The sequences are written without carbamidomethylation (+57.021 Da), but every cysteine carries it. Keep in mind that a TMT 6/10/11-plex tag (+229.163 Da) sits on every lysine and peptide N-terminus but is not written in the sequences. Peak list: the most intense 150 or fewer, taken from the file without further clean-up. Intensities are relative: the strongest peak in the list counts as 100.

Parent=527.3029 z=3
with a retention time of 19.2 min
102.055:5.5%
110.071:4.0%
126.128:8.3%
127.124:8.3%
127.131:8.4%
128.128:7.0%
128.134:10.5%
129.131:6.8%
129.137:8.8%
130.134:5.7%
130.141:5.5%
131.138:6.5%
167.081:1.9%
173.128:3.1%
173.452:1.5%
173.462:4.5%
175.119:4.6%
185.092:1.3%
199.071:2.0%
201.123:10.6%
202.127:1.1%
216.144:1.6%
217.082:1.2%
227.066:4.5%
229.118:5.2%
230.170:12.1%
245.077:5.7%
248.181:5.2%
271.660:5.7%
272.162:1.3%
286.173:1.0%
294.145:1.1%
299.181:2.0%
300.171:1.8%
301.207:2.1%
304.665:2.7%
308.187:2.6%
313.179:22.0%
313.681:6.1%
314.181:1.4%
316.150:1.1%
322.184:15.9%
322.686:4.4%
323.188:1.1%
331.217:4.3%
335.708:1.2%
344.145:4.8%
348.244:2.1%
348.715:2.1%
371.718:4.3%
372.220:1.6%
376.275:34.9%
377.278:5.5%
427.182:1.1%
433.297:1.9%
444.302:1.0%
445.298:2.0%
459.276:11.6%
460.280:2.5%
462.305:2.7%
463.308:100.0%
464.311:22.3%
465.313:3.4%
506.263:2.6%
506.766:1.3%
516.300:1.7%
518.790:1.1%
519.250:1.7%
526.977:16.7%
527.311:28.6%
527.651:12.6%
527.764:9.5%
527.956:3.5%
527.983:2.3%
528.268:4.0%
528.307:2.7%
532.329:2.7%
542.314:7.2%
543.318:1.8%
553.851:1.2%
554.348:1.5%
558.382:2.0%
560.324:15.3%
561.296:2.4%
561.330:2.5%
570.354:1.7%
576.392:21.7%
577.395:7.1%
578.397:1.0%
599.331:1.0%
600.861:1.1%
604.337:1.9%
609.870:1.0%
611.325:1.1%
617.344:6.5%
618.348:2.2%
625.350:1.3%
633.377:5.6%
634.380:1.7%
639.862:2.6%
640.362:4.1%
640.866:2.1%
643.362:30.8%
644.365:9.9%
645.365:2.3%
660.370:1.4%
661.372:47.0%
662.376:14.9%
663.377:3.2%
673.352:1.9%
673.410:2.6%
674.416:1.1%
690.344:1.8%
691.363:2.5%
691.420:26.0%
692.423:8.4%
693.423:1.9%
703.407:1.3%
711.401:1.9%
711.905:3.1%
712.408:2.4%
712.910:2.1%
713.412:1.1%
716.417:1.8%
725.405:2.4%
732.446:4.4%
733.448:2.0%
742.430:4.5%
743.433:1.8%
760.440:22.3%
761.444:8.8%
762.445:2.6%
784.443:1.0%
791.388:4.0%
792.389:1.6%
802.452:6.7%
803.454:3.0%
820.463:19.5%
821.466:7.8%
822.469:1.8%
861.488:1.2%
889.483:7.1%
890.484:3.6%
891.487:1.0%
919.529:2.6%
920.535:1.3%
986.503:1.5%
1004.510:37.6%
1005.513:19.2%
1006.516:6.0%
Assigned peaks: 376.275: y1, 463.308: y2, 576.392: y3, 691.420: y4, 820.463: y5, 919.529: y6, 625.350: y9^2, 331.217: b1, 459.276: b2, 560.324: b3, 661.372: b4, 760.440: b5, 889.483: b6, 1004.510: b7, 445.298: y2-H2O, 558.382: y3-H2O, 673.410: y4-H2O, 802.452: y5-H2O, 542.314: b3-H2O, 643.362: b4-H2O, 742.430: b5-H2O, 986.503: b7-H2O, 532.329: a3, 633.377: a4, 732.446: a5, 861.488: a6, 173.128: internal TV-CO, 201.123: internal TV, 217.082: internal ED-CO, 227.066: internal ED-H2O, 229.118: internal VE, 245.077: internal ED, 316.150: internal DLS, 344.145: internal VED, 102.055: imm E, 230.170: intact tag, 126.128: reporter ion, 127.124: reporter ion, 127.131: reporter ion, 128.128: reporter ion, 128.134: reporter ion, 129.131: reporter ion, 129.137: reporter ion, 130.134: reporter ion, 130.141: reporter ion, 131.138: reporter ion, 202.127: internal TV isotope, 377.278: y1 isotope, 460.280: b2 isotope, 464.311: y2 isotope, 465.313: y2 2nd isotope, 543.318: b3-H2O isotope, 561.330: b3 isotope, 577.395: y3 isotope, 578.397: y3 2nd isotope, 634.380: a4 isotope, 644.365: b4-H2O isotope, 645.365: b4-H2O 2nd isotope, 662.376: b4 isotope, 663.377: b4 2nd isotope, 674.416: y4-H2O isotope, 692.423: y4 isotope, 693.423: y4 2nd isotope, 733.448: a5 isotope, 743.433: b5-H2O isotope, 761.444: b5 isotope, 762.445: b5 2nd isotope, 803.454: y5-H2O isotope, 821.466: y5 isotope, 822.469: y5 2nd isotope, 890.484: b6 isotope, 891.487: b6 2nd isotope, 920.535: y6 isotope, 1005.513: b7 isotope, 1006.516: b7 2nd isotope
Best candidate: TQTTVEDLSK
Probability: 0.99
Chemical formula: C62[13C]8H120N14[15N]2O24
Theoretical neutral mass: 1578.8870 Da
Precursor error: -0.1 ppm
Intensity explained: 73%
Cleavages seen: 9 of 9
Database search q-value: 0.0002
Source protein: Glycerol kinase 2 (GK2, Q14410)
Position in protein: 119-128
Protein's organism: Homo sapiens
Measured neutral mass: 1578.887 Da

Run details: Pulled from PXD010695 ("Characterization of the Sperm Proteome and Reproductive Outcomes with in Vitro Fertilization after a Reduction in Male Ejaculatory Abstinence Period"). The origin of the sample is Homo sapiens. The sample: material: sperm from semen; clinical group: normal. Digestion was done with trypsin. Acquisition: HCD on Orbitrap Fusion.